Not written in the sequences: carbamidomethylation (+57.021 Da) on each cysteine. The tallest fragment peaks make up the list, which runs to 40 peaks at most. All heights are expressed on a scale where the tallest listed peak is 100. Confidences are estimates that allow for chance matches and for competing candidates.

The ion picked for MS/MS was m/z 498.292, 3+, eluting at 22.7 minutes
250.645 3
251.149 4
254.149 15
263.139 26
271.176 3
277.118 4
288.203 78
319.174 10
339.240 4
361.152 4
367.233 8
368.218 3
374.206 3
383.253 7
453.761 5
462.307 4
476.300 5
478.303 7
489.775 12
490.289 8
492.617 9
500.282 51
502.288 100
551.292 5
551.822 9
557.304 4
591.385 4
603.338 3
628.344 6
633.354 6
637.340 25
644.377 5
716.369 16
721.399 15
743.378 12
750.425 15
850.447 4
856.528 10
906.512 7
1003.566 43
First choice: KVYVPGVLHPDLR - 99%
PTMs: none; Elemental formula: C70H113N19O17; Matched intensity: 79%; Bonds covered: 9 of 12; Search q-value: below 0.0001; Organism: Myxococcus xanthus; Order taken from the database: K1-V2, P10-D11, L12-R13
Fragment annotation:
  250.65 y4++
  251.15 internal-LH
  254.15 internal-VPG
  263.14 internal-VY
  271.18 y2-NH3
  288.20 y2
  319.17 y5++
  367.23 internal-PGVL
  368.22 y10+++
  374.21 b3-NH3
  453.76 y8++
  492.62 parent-NH3+++
  500.28 y4
  502.29 y9++
  551.82 y10++
  603.34 b11++
  633.35 y11++
  637.34 y5
  644.38 b6
  750.43 y6
  856.53 b8
  906.51 y8
  1003.57 y9

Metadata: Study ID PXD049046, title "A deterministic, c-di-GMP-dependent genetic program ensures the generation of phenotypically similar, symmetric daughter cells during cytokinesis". Organism of origin: Myxococcus xanthus. Sample conditions: material: cells; treatment: biotin 100 µM and cephalexin 35 µg/ml; time: 4 h; medium: 1% CTT liquid medium; extract: streptavidin enrichment of biotinylated proteins, on-bead tryptic digest. Proteolytic enzyme: trypsin. Spectra were acquired by HCD fragmentation; the instrument was Orbitrap Exploris 480.